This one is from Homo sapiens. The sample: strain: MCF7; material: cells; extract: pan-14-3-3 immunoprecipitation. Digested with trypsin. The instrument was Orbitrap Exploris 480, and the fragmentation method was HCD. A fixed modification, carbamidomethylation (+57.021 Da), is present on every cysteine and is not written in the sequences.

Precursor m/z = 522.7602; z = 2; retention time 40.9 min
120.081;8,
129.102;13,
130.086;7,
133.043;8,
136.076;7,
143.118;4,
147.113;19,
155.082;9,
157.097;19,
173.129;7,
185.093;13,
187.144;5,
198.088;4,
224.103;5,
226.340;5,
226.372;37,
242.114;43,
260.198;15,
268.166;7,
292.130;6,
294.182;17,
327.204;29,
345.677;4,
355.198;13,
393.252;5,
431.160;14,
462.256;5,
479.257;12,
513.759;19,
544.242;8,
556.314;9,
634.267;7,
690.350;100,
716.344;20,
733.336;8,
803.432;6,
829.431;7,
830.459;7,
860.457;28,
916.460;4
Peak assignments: 120.081 [immonium F] | 129.102 [y1-H2O+] | 130.086 [y1-NH3+] | 133.043 [immonium C(cam)] | 136.076 [immonium Y] | 147.113 [y1+] | 198.088 [b2-H2O+] | 294.182 [y2+] | 393.252 [y3+] | 513.759 [parent-H2O++] | 556.314 [y4+] | 634.267 [b5-H2O+] | 716.344 [y5+] | 733.336 [b6-H2O+] | 829.431 [y6+] | 916.460 [y7+]
Ranking:
- QSICYVFK 90%
PTMs: only the fixed ones | Chemical formula: C48H73N11O13S | Cleavages seen: 7 of 7 | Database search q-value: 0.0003 | Protein: TBC1 domain family member 1 (TBC1D1, Q86TI0) | Species: Homo sapiens | Precursor neutral mass: 1043.506 Da | Order not shown by the fragments: none
Probable co-eluting peptide: SPGLPMSDLK (2+), giving 185.093 [b2+] | 242.114 [b3+] | 260.198 [y2+] | 355.198 [b4+] | 462.256 [y4+] | 690.350 [y6+] | 803.432 [y7+] | 860.457 [y8+]